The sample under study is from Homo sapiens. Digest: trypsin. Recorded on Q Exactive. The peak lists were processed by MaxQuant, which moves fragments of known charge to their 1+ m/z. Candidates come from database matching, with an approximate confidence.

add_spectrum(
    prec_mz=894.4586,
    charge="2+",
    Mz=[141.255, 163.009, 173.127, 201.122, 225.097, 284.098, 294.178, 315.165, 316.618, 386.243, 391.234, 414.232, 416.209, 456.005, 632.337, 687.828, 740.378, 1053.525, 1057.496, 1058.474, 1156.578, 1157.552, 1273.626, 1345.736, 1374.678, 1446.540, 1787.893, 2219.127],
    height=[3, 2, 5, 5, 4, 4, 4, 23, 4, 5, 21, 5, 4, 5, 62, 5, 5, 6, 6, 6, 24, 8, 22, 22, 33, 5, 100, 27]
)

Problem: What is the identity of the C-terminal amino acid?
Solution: That is lysine (K).

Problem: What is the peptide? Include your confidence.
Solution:
1) SLNVTYGGHQVPGSPFK (0.99)

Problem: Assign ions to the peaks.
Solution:
p	1787.893
y6	632.337
y13	1374.678
b11	1156.578
b3	315.165
y12	1273.626
y3	391.234
y10	1053.525
b10	1057.496
b2	201.122
y13++	687.828
b4	414.232
a2	173.127
y2	294.178

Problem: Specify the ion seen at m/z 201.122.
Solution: The signal at m/z 201.122 corresponds to b2, namely the first 2 residues (SL), charge 1+.

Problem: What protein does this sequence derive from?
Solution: Filamin-A (FLNA, P21333), residues 1423 to 1439.

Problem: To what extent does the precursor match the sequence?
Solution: We calculate m/z 894.4574, so the error is +1.3 ppm.